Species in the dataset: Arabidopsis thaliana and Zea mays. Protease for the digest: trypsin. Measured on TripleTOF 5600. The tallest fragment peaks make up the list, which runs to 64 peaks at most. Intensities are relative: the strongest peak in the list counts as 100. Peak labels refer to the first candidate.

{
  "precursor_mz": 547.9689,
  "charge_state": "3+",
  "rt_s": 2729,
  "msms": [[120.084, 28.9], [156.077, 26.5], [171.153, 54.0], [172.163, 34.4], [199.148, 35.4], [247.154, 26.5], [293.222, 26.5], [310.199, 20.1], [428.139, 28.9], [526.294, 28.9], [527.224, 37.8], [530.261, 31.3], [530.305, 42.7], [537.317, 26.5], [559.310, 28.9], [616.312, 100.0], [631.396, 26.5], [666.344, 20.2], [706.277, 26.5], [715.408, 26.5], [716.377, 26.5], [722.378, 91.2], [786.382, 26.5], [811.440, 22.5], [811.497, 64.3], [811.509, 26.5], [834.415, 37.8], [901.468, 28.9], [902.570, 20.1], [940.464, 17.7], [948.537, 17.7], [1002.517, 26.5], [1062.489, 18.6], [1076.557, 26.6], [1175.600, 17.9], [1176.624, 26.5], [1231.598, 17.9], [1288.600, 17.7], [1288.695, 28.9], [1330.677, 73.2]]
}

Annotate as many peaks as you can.
156.077: y1 +H | 526.294: y4 +KEL | 901.468: y7 +DFL | 1002.517: y8 +T | 1231.598: y10 +DN | 616.312: y10++ | 1330.677: y11 +V | 722.378: y12++ +L | 199.148: b2 +VV | 171.153: a2

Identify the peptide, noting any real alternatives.
VVLVDNTDFLKELH
How sure: secure
Not ruled out: none